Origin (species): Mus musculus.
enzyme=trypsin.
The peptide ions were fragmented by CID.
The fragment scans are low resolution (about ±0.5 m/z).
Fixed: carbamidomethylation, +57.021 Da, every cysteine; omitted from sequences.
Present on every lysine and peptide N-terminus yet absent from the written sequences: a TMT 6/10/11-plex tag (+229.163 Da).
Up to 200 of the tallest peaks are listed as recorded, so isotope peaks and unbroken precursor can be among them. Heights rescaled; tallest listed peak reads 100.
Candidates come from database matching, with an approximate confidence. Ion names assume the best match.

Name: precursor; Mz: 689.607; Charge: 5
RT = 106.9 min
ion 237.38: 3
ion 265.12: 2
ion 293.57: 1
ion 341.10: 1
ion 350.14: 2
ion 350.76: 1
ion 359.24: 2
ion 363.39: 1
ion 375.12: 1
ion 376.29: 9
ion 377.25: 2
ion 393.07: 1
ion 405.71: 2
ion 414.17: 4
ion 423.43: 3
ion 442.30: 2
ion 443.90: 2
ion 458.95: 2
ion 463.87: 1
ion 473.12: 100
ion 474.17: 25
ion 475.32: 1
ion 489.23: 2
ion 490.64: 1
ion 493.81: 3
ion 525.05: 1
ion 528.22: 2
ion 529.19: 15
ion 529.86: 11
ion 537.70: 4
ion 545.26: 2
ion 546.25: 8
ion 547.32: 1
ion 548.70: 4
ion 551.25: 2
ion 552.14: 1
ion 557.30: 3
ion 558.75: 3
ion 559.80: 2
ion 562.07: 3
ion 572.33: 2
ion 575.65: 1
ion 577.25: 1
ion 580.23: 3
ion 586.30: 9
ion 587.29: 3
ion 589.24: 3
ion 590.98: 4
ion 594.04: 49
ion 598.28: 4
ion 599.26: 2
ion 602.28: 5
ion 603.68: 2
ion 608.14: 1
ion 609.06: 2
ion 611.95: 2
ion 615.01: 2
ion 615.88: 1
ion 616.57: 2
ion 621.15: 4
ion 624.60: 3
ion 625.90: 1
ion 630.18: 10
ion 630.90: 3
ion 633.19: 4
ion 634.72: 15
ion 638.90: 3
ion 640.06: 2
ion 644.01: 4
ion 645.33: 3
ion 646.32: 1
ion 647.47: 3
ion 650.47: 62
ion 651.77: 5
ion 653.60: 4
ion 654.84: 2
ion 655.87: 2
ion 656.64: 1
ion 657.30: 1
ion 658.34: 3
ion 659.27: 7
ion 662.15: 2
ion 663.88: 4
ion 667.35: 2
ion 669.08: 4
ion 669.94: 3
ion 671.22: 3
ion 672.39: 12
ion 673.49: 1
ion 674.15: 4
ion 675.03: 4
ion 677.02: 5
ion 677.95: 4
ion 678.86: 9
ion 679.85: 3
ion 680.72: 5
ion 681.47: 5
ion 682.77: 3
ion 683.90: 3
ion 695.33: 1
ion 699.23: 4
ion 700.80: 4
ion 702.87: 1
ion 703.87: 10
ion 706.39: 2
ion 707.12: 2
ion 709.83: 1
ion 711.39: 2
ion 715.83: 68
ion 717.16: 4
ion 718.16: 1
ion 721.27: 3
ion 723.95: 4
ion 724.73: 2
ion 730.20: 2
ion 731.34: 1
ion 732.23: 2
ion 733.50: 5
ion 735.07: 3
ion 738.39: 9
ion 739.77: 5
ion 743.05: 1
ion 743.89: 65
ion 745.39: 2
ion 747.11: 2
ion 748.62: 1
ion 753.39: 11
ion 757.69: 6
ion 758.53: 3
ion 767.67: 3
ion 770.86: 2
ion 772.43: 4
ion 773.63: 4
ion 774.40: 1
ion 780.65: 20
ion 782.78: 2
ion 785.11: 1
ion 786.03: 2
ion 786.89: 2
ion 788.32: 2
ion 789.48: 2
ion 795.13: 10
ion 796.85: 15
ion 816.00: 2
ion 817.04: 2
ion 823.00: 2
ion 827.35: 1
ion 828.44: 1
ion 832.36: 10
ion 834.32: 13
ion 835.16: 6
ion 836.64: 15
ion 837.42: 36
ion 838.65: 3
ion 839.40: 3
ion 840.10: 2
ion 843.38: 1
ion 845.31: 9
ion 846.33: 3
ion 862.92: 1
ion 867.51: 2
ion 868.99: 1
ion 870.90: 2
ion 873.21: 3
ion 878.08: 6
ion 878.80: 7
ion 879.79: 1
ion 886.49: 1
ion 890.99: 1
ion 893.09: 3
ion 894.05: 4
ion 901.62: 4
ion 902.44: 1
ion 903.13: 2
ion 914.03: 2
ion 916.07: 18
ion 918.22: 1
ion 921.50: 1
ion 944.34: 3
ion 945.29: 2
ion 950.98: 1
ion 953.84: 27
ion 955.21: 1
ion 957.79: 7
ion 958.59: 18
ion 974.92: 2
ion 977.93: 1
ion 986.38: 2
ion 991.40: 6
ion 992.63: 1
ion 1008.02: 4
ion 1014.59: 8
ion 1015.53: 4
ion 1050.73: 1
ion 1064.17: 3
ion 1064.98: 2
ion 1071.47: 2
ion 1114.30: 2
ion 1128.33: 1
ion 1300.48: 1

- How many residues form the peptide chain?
  25 residues long.

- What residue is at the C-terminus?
  Lysine, written K.

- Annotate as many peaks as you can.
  {"376.29": "y1 +K", "473.12": "y2 +P", "586.30": "y3 +L", "743.89": "y11^2", "634.72": "y13^3 +KG", "715.83": "y15^3 +PF", "753.39": "y16^3 +L", "834.32": "y18^3 +LE", "529.19": "b3 +VAE", "845.31": "b6 +STQ", "944.34": "b7 +V", "594.04": "b9^2 +LE", "650.47": "b10^2 +L", "377.25": "y1 13C", "474.17": "y2 13C", "587.29": "y3 13C", "846.33": "b6 13C", "945.29": "b7 13C"}

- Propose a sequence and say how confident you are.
  VAESTQVLELPFKGDDITMVLILPK (confidence 0.99)

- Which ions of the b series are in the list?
  b3, b6, b7, b9 and b10.

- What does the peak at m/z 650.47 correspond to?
  The peak at m/z 650.47 comes from b10^2, that is, the first 10 residues (VAESTQVLEL), charge 2+.

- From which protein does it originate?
  Antithrombin-III (SERPINC1, P41361, Bos taurus), residues 296 to 320.